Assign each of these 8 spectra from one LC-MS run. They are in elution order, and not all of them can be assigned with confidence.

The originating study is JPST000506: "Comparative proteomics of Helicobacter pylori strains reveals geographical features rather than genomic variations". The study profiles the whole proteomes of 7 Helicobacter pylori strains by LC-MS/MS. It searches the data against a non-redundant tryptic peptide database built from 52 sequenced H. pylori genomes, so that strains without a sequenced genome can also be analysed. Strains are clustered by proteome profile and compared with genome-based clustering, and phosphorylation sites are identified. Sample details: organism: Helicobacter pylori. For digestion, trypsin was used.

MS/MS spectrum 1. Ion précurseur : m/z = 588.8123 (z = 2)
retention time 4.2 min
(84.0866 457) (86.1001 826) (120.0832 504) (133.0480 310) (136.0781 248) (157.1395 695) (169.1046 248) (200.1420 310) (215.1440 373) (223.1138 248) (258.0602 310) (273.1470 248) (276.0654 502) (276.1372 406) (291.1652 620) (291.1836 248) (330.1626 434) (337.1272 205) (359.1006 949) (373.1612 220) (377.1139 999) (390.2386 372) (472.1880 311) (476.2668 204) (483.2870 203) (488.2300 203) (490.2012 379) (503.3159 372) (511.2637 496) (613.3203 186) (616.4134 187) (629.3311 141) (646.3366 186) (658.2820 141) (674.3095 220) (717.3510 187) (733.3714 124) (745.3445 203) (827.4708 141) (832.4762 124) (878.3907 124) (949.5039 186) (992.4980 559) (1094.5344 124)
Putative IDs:
- AIC[+57.0215]DTLIVSGK [secure, 99%]
Labelled peaks:
157.1395 a2+
273.1470 y3-H2O+
291.1652 y3+
330.1626 DTL internal
359.1006 C[+57.0215]DT-H2O internal
377.1139 C[+57.0215]DT internal
390.2386 y4+
488.2300 y9-NH3++
490.2012 IC[+57.0215]DT internal
503.3159 y5+
616.4134 y6+
674.3095 b6+
832.4762 y8+
992.4980 y9+

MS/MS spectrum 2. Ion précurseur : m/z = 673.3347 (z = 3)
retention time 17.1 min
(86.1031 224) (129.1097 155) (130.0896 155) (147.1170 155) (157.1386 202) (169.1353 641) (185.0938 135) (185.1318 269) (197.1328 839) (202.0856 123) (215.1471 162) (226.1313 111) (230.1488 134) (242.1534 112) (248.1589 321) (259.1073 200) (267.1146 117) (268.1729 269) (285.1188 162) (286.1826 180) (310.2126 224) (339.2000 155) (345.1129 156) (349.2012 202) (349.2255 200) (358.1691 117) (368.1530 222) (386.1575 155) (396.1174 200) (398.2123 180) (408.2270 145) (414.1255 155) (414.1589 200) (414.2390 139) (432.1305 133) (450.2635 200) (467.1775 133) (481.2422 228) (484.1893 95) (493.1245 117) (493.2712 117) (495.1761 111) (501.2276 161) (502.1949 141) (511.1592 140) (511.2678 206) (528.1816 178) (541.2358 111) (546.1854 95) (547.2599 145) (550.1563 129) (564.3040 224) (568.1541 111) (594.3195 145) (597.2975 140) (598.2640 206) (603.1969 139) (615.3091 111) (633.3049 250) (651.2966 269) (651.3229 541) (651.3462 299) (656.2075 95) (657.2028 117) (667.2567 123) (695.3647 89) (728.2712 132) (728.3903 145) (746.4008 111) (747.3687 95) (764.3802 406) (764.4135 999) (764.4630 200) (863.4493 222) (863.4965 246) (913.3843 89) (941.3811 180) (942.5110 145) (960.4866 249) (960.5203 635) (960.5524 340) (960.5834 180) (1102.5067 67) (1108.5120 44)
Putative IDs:
- ALTANGSDGDGVPVLSNTTTK [secure, 99%]
Labelled peaks:
130.0896 y1-NH3+
147.1170 y1+
157.1386 a2+
185.1318 b2+
230.1488 y2-H2O+
248.1589 y2+
259.1073 NGS internal
268.1729 b3-H2O+
286.1826 b3+
310.2126 PVL internal
339.2000 b4-H2O+
349.2012 y3+
414.2390 VLSN internal
450.2635 y4+
511.2678 b6-NH3+
547.2599 y5-NH3+
564.3040 y5+
597.2975 b7-H2O+
598.2640 b7-NH3+
615.3091 b7+
633.3049 y6-H2O+
651.3229 y6+
746.4008 y7-H2O+
747.3687 y7-NH3+
764.4135 y7+
863.4965 y8+
941.3811 b11-H2O+
942.5110 y9-H2O+
960.5203 y9+

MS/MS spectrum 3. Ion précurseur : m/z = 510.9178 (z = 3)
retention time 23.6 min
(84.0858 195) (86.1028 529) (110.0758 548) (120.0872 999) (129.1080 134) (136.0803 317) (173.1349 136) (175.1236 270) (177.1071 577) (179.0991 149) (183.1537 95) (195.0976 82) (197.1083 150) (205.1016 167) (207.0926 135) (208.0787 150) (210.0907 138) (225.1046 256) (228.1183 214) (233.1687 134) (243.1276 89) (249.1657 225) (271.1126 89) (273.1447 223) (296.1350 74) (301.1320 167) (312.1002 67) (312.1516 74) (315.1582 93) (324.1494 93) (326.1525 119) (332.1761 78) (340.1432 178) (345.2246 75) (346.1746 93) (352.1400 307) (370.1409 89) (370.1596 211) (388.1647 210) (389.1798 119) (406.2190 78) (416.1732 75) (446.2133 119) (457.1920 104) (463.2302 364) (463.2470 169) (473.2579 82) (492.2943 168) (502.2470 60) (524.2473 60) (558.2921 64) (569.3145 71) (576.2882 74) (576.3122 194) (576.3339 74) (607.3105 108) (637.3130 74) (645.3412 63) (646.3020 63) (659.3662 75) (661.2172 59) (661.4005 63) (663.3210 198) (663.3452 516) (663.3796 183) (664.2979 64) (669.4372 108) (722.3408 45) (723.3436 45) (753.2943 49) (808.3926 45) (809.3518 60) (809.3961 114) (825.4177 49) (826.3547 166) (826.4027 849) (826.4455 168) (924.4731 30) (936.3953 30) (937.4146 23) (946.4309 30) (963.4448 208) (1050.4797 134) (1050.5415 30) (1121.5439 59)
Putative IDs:
- GFIYSHYSLGGSSR [secure, 99%]
Labelled peaks:
175.1236 y1+
177.1071 a2+
195.0976 y4-NH3++
205.1016 b2+
332.1761 y7++
388.1647 YSH internal
389.1798 y4-NH3+
406.2190 y4+
446.2133 y5-NH3+
463.2302 y5+
558.2921 y6-H2O+
576.3122 y6+
645.3412 y7-H2O+
646.3020 y7-NH3+
663.3452 y7+
808.3926 y8-H2O+
809.3961 y8-NH3+
826.4027 y8+
937.4146 b8-H2O+
946.4309 y9-NH3+
963.4448 y9+
1050.4797 y10+

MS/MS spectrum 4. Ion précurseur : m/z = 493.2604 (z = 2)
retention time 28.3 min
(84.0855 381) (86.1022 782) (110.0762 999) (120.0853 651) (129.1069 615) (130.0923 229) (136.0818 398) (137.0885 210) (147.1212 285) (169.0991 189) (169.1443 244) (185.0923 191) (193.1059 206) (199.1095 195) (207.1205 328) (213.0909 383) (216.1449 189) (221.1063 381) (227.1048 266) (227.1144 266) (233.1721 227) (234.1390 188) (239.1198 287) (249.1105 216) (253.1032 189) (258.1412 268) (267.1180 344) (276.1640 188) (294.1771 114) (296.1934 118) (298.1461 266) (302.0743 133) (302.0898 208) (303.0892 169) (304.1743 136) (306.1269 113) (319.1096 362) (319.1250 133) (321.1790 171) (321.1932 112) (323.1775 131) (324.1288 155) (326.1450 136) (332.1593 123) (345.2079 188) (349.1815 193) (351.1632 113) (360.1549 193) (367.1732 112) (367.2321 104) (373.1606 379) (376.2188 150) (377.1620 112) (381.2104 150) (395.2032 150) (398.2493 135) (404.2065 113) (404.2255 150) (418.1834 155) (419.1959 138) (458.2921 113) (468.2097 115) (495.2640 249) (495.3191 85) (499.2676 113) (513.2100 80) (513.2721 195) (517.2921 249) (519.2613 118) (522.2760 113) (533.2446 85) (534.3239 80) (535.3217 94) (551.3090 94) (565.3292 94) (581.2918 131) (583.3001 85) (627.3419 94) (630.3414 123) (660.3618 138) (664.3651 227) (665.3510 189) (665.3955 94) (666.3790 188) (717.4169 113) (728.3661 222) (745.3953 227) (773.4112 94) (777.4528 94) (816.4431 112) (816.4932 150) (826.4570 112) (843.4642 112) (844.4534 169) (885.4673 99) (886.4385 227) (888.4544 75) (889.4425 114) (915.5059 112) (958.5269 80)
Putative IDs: not identified

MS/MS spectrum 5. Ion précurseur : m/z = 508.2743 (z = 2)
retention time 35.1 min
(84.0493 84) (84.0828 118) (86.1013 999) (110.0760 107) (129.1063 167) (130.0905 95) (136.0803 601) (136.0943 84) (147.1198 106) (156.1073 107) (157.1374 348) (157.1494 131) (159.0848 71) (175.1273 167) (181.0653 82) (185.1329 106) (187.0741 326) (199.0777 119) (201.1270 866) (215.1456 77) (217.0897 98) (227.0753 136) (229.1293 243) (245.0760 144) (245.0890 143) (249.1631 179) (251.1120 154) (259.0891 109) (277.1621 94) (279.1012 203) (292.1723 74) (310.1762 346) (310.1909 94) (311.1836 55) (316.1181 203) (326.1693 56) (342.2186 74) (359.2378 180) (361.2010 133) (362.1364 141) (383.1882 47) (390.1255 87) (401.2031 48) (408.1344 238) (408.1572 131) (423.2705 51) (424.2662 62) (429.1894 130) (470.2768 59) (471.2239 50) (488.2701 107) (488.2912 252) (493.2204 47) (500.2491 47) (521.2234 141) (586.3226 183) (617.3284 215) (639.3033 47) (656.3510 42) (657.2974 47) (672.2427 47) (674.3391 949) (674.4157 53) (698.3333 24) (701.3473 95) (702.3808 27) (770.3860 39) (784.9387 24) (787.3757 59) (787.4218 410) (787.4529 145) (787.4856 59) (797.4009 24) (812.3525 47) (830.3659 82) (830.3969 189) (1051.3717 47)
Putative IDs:
- DIIGEELAR [secure, 99%]
Labelled peaks:
229.1293 y2-NH3+
359.2378 y3+
429.1894 IGEE internal
470.2768 y4-H2O+
488.2701 y4+
617.3284 y5+
639.3033 b6-H2O+
657.2974 b6+
674.3391 y6+
770.3860 b7+
787.4218 y7+

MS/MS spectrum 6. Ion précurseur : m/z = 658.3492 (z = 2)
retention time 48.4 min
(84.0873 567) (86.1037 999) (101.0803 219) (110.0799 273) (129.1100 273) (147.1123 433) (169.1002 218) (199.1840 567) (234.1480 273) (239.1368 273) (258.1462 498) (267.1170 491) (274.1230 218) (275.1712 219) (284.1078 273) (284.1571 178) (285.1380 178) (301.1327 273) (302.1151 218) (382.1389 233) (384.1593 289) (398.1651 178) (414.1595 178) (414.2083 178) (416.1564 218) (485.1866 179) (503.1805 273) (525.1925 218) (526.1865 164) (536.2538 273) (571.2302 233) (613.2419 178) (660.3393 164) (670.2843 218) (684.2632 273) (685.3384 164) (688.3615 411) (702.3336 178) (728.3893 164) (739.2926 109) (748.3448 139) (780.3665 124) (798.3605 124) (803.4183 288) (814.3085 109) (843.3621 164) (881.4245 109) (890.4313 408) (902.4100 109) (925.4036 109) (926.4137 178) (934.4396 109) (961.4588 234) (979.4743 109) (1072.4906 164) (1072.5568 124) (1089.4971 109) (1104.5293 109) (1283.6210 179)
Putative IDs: no confident match

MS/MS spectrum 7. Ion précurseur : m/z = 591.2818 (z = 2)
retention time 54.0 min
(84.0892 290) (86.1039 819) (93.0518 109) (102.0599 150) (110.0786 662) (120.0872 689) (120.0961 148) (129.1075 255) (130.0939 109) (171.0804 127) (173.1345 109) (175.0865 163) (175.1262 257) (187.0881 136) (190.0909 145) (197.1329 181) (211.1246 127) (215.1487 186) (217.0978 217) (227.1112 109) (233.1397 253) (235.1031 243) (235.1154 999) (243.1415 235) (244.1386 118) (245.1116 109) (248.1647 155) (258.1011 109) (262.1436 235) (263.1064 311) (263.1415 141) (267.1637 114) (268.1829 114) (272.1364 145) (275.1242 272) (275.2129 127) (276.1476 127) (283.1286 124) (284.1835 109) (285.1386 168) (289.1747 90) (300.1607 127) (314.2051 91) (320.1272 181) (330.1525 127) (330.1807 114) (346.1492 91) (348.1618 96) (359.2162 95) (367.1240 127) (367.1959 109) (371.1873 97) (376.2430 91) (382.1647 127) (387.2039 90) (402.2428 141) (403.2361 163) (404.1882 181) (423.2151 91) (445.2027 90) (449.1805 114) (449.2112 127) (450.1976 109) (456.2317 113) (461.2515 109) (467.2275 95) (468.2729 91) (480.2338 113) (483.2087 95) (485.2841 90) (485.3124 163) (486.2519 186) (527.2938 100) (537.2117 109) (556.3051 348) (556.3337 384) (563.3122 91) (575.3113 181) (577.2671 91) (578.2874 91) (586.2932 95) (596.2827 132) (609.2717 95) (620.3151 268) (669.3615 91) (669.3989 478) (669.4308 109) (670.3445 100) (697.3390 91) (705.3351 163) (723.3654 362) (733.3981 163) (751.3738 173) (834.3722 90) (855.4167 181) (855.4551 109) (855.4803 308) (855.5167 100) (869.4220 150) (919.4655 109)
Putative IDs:
- DFGEIAM[+15.9949]LNR [probable, 90%]
Labelled peaks:
235.1031 a2+
263.1064 b2+
272.1364 y2-NH3+
320.1272 b3+
367.1959 y6++
402.2428 y3+
423.2151 y7-NH3++
449.1805 b4+
485.2841 y4-CH4SO+
620.3151 y5+
669.3989 y6-CH4SO+
733.3981 y6+
855.4551 y8-CH4SO+
919.4655 y8+

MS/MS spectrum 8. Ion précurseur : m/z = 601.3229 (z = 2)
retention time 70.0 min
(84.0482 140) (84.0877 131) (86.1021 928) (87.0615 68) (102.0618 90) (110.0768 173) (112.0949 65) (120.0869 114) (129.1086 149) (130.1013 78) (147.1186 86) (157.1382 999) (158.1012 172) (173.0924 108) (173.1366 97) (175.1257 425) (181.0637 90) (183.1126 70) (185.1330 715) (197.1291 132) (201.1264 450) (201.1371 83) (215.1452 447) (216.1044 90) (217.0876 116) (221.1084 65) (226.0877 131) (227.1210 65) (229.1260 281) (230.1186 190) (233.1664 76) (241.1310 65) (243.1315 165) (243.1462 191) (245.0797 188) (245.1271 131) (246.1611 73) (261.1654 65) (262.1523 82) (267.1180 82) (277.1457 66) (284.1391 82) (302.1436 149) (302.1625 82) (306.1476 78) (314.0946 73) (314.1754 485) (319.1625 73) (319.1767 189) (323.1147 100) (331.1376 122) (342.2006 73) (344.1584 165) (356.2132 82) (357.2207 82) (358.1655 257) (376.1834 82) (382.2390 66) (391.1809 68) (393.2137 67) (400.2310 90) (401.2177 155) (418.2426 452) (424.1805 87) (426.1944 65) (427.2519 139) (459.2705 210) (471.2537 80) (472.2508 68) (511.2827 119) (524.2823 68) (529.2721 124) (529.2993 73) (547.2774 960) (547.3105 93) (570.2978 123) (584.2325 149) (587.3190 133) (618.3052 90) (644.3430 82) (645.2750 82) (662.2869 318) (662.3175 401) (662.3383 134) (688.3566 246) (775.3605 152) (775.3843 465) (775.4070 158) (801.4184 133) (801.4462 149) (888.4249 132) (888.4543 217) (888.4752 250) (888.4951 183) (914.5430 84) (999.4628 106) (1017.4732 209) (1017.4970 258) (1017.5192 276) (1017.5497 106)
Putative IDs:
- AIELLDEVGSR [secure, 99%]
Labelled peaks:
157.1382 a2+
175.1257 y1+
185.1330 b2+
245.1271 y2-NH3+
262.1523 y2+
302.1436 y3-NH3+
314.1754 b3+
319.1767 y3+
342.2006 LLD internal
358.1655 LDE internal
400.2310 y4-H2O+
401.2177 y4-NH3+
418.2426 y4+
427.2519 b4+
471.2537 ELLD internal
529.2721 y5-H2O+
547.2774 y5+
645.2750 y6-NH3+
662.3175 y6+
775.3843 y7+
888.4752 y8+
1017.5192 y9+